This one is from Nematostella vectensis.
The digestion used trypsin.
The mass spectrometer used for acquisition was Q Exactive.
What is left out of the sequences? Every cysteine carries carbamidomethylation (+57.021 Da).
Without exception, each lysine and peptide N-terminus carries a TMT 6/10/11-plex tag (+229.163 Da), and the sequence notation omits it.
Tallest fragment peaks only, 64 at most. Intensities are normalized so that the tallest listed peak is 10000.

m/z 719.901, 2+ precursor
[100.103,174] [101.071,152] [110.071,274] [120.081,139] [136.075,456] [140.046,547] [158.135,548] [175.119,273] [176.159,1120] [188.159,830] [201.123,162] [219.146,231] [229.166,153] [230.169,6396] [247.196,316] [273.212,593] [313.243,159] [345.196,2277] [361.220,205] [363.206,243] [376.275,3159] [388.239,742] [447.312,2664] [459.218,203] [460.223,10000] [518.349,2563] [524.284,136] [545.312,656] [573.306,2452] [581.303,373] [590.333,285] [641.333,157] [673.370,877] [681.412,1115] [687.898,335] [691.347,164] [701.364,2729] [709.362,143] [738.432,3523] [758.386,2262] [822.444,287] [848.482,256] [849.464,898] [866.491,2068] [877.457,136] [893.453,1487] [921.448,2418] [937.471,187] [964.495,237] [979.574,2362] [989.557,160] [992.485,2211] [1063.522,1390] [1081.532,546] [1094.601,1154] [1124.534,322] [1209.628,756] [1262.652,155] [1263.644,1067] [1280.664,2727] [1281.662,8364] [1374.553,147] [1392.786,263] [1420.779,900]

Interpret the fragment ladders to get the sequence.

Precursor m/z = 719.901, charge = 2+, neutral mass = 1437.787 Da.

We read the y series from the C-terminus, starting from water plus a proton (19.018):
y1 376.275: +357.257 = K(+229.16)
y2 447.312: +71.037 = A
y3 518.349: +71.037 = A
y4 681.412: +163.063 = Y
y5 738.432: +57.020 = G
y6 866.491: +128.059 = Q
y7 979.574: +113.083 = L/I
y8 1094.601: +115.027 = D
From the last y ion to the whole peptide (MH+): 344.19 = D with the terminal +229.16

b series, read from the N-terminus, beginning at a proton (1.007):
b1 345.196: +344.189 = D with the terminal +229.16
b2 460.223: +115.027 = D
b3 573.306: +113.083 = L/I
b4 701.364: +128.058 = Q
b5 758.386: +57.022 = G
b6 921.448: +163.062 = Y
b7 992.485: +71.037 = A
b8 1063.522: +71.037 = A
How far from the last b ion to MH+ minus water? 357.26 = K(+229.16)

DDIQGYAAK, calculated mass 1437.787 Da, is the peptide that was matched. Note that the steps do not separate L from I.

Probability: 99%
Assignments:
m/z 101.071: Q immonium
m/z 136.075: Y immonium
m/z 230.169: intact tag
m/z 345.196: b1+
m/z 376.275: y1+
m/z 447.312: y2+
m/z 460.223: b2+
m/z 518.349: y3+
m/z 545.312: a3+
m/z 573.306: b3+
m/z 673.370: a4+
m/z 681.412: y4+
m/z 701.364: b4+
m/z 738.432: y5+
m/z 758.386: b5+
m/z 849.464: y6-NH3+
m/z 866.491: y6+
m/z 893.453: a6+
m/z 921.448: b6+
m/z 964.495: a7+
m/z 979.574: y7+
m/z 992.485: b7+
m/z 1063.522: b8+
m/z 1094.601: y8+